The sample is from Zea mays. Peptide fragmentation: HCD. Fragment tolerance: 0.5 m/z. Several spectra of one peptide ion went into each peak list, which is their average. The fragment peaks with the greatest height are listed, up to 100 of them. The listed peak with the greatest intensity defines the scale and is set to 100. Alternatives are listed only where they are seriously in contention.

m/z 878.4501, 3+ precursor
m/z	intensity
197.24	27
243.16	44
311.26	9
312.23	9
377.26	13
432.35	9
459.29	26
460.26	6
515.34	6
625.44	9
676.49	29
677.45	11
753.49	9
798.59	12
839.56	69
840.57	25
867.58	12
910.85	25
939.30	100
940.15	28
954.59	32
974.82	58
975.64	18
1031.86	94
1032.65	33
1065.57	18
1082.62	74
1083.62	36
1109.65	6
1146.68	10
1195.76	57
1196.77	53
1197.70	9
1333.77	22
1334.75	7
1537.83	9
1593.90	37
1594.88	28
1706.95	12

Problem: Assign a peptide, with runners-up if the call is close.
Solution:
1. ELTDINAGLLGGFHIQDYFPSLGR (near certain, 99%)

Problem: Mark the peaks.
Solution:
939.30	y(17)^2+
1031.86	y(19)^2+
1082.62	y(9)
839.56	y(7)
974.82	y(18)^2+
1195.76	y(10)
1196.77	y(10) iso1
243.16	b(2)
1593.90	y(14)
1083.62	y(9) iso1
954.59	y(8)
676.49	y(6)
1594.88	y(14) iso1
459.29	b(4)
910.85	y(16)^2+
1065.57	y(9)-NH3
1706.95	y(15)
677.45	y(6) iso1
432.35	y(4)
460.26	b(4) iso1

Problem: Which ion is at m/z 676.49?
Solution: The ion y(6) accounts for m/z 676.49: the last 6 residues (FPSLGR), charge 1+.

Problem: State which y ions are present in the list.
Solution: y4, y6, y7, y8, y9, y10, y14, y15, y16, y17, y18 and y19.